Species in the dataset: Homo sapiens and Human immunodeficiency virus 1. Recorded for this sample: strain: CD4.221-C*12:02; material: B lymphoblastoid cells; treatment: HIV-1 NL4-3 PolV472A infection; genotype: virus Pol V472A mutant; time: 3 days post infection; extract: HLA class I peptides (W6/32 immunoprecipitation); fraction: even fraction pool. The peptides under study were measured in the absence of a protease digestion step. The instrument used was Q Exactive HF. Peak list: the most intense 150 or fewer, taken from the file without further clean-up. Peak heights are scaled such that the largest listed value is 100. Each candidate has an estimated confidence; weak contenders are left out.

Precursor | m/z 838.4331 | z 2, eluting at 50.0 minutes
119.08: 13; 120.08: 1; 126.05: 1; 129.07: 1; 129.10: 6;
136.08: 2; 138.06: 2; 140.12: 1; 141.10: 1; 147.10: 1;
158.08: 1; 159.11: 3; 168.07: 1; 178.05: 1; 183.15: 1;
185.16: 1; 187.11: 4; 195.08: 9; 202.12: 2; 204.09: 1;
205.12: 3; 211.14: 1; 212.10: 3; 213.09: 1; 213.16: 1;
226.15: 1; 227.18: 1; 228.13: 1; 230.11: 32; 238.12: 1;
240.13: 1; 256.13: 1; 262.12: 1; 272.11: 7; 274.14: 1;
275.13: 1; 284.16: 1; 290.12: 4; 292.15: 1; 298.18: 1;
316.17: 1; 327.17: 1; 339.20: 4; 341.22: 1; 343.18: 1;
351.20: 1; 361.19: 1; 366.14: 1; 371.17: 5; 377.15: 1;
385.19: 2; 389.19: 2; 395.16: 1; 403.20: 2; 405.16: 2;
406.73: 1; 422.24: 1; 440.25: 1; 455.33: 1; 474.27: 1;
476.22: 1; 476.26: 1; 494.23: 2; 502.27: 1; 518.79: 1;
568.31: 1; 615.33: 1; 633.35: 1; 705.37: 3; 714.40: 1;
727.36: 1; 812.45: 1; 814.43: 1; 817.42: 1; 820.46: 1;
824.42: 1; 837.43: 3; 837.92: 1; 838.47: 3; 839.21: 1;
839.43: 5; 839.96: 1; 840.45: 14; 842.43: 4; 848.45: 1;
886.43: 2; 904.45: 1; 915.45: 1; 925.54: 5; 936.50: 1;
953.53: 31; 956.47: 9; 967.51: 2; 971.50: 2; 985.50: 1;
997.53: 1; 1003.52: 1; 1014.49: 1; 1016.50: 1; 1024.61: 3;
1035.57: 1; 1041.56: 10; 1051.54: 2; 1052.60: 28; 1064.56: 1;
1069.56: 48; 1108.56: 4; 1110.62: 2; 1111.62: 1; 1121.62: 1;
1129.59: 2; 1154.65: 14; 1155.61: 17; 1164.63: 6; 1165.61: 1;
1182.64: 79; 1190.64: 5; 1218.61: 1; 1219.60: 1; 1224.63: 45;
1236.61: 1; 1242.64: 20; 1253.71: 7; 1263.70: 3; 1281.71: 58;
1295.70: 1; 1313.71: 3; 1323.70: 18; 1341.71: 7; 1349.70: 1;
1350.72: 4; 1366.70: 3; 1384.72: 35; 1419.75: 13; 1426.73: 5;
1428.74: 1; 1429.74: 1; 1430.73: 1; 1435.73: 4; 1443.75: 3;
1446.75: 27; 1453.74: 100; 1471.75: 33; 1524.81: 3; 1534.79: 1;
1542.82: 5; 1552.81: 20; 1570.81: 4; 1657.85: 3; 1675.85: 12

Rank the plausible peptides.
  TQPLQHHNLLVCSVS	99%

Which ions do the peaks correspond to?
PL-CO internal = 183.15, LV-CO internal = 185.16, y2-H2O = 187.11, a2 = 202.12, y2 = 205.12, PL internal = 211.14, b2-H2O = 212.10, b2-NH3 = 213.09, LV internal = 213.16, LL internal = 227.18, NL internal = 228.13, b2 = 230.11, VCS-H2O internal = 272.11, y3-H2O = 274.14, HH internal = 275.13, VCS internal = 290.12, y3 = 292.15, LVC internal = 316.17, b3 = 327.17, QPL internal = 339.20, NLL internal = 341.22, y4-H2O = 377.15, VCSV internal = 389.19, y4 = 395.16, LVCS internal = 403.20, b4-H2O = 422.24, b4 = 440.25, y5-H2O = 476.22, PLQH internal = 476.26, y5 = 494.23, b5 = 568.31, b6 = 705.37, PLQHHN internal = 727.36, a7 = 814.43, y8-NH3 = 817.42, b7-H2O = 824.42, b7 = 842.43, b8 = 956.47, y9 = 971.50, a9 = 1041.56, b9-H2O = 1051.54, b9 = 1069.56, y10 = 1108.56, a10 = 1154.65, b10-H2O = 1164.63, b10-NH3 = 1165.61, b10 = 1182.64, y11-H2O = 1218.61, y11-NH3 = 1219.60, y11 = 1236.61, a11 = 1253.71, b11-H2O = 1263.70, b11 = 1281.71, y12 = 1349.70, b12-H2O = 1366.70, b12 = 1384.72, y13-H2O = 1428.74, y13-NH3 = 1429.74, y13-NH3 isotope = 1430.73, a13 = 1443.75, y13 = 1446.75, b13-H2O = 1453.74, b13 = 1471.75, a14 = 1542.82, b14-H2O = 1552.81, b14 = 1570.81, p = 1675.85

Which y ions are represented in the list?
y2, y3, y4, y5, y9, y10, y11, y12 and y13.

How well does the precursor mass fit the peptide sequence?
Against the calculated m/z of 838.4329, the error is +0.3 ppm.

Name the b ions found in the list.
b2, b3, b4, b5, b6, b7, b8, b9, b10, b11, b12, b13 and b14.